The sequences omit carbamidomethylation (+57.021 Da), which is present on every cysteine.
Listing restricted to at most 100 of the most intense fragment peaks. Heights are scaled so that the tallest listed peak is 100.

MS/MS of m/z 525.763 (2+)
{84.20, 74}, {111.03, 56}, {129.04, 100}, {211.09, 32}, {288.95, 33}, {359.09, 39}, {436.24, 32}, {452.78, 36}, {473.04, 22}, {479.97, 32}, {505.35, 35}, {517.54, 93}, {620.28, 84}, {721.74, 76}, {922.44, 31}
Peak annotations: y3 359.09 | y6 620.28 | y10 922.44
Rank 1: KGGSTSSSPSR (prob. 0.90)
Mods: none; Calculated monoisotopic mass: 1049.5102 Da; Matched intensity: 20%; Backbone bonds with an ion: 3 of 10; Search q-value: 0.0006; Precursor neutral mass: 1049.511 Da; Residues the ladder does not order: G2-T5, P9-R11

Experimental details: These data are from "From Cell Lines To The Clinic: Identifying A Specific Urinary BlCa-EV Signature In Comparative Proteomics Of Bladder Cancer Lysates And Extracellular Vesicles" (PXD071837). Material from Homo sapiens was analysed. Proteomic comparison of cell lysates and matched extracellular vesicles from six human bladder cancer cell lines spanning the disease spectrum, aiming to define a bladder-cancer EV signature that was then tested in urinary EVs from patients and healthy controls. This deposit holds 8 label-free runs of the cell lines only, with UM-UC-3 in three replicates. Proteins were cut into peptides with trypsin. Mass spectrometer: Orbitrap Eclipse. Fragmentation method: HCD. Fragment m/z values are accurate only to about 0.5.